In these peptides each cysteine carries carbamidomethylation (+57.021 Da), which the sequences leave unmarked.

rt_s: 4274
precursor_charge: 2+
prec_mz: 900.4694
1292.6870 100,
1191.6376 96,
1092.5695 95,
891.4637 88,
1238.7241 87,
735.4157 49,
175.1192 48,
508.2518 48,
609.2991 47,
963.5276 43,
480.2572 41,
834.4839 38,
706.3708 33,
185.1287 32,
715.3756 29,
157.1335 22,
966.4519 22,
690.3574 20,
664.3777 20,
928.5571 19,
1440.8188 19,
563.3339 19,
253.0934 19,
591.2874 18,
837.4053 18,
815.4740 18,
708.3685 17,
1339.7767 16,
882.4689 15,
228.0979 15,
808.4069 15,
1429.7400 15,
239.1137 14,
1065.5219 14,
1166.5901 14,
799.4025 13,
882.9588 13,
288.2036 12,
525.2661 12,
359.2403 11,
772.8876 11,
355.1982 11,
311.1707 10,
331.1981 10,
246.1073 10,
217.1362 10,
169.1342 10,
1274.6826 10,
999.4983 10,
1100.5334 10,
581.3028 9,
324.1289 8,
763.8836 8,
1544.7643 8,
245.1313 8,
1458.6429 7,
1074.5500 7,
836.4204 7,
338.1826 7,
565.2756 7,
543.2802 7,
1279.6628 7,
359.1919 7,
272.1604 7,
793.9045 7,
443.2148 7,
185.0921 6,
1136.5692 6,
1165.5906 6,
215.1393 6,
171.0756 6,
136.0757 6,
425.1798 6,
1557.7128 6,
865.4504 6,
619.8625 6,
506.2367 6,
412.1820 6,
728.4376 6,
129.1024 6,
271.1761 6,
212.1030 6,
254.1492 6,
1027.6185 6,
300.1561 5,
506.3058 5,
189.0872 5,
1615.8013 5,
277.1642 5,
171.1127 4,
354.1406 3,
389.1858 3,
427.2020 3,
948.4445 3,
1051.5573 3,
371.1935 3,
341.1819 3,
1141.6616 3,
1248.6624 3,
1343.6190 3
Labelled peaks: [(1292.6870, "y12+"), (1191.6376, "y11+"), (1092.5695, "y10+"), (891.4637, "prec-H2O++"), (735.4157, "y7+"), (175.1192, "y1+"), (508.2518, "b5+"), (609.2991, "b6+"), (963.5276, "y9+"), (480.2572, "a5+"), (834.4839, "y8+"), (706.3708, "y13-H2O++"), (185.1287, "b2+"), (715.3756, "y13++"), (157.1335, "a2+"), (966.4519, "b9+"), (690.3574, "b7-H2O+"), (664.3777, "y6+"), (563.3339, "y5+"), (253.0934, "internal DH"), (591.2874, "b6-H2O+"), (837.4053, "b8+"), (708.3685, "b7+"), (808.4069, "y15++"), (1429.7400, "y13+"), (239.1137, "internal HT"), (1065.5219, "b10+"), (799.4025, "y15-H2O++"), (288.2036, "y2+"), (359.2403, "y3+"), (772.8876, "y14++"), (1274.6826, "y12-H2O+"), (581.3028, "a6+"), (324.1289, "internal ADH"), (763.8836, "y14-H2O++"), (1544.7643, "y14+"), (1074.5500, "y10-H2O+"), (338.1826, "internal HTV"), (272.1604, "internal VAT"), (1136.5692, "b11+"), (425.1798, "internal ADHT"), (271.1761, "y2-NH3+"), (254.1492, "internal VAT-H2O"), (300.1561, "internal LAD"), (506.3058, "y4+"), (1615.8013, "y15+"), (171.1127, "internal VA"), (354.1406, "internal DHT"), (948.4445, "b9-H2O+"), (371.1935, "b4+")]
First choice: ALADHTVEEVATGFAIR (99%)
PTMs: none
Monoisotopic mass: 1798.9214 Da
Precursor error: +1.6 ppm
Explained intensity: 71%
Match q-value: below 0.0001
Organism: Myxococcus xanthus
Likely interfering peptide: LMVDDQTYSFGEALGR, charge 2, m/z 901.42; its peaks: b2+ 245.1313, y10+ 1100.5334, y12+ 1343.6190, y13+ 1458.6429, y14+ 1557.7128

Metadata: Sample from Myxococcus xanthus DK 1622. The sample: strain: DK1622 derivative. Digest: trypsin. Data were collected on Q Exactive.